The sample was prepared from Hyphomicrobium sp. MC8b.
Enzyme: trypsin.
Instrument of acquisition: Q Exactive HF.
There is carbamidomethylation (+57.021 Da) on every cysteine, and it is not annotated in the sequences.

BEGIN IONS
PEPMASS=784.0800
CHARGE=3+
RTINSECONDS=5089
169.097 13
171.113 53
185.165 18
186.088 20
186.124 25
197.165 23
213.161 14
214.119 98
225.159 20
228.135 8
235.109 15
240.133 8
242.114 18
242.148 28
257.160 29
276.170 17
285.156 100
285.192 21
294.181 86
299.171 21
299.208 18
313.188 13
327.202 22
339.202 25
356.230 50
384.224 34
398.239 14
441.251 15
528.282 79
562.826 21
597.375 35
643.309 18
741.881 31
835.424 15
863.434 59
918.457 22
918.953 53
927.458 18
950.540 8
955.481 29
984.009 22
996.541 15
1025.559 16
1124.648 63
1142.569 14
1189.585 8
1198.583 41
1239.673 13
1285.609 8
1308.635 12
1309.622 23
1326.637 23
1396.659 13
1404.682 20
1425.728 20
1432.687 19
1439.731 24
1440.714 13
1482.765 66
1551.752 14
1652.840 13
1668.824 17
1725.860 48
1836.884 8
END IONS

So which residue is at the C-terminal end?
Lysine (K)

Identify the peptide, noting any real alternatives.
{"AIGGVVQGWGGEDVRLLDAYFK": "secure"}

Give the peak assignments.
* 171.113 = IG internal
* 186.088 = QG internal
* 214.119 = GGV internal
* 228.135 = VQ internal
* 235.109 = AY internal
* 242.148 = b3+
* 276.170 = y2-H2O+
* 285.156 = VQG internal
* 294.181 = y2+
* 299.171 = b4+
* 313.188 = GGVV internal
* 327.202 = VVQ internal
* 384.224 = GVVQ internal
* 398.239 = b5+
* 528.282 = y4+
* 562.826 = y9++
* 643.309 = y5+
* 741.881 = y13++
* 863.434 = y15++
* 918.457 = y16-H2O++
* 918.953 = y16-NH3++
* 927.458 = y16++
* 1124.648 = y9+
* 1239.673 = y10+
* 1308.635 = b14-NH3+
* 1425.728 = y12+
* 1482.765 = y13+
* 1668.824 = y14+
* 1725.860 = y15+
* 1836.884 = y16-NH3+

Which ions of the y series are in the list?
y2, y4, y5, y9, y10, y12, y13, y14, y15 and y16.

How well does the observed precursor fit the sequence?
The theoretical value, m/z 784.0779, yields a relative error of +2.7 ppm.

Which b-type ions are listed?
b3, b4 and b5.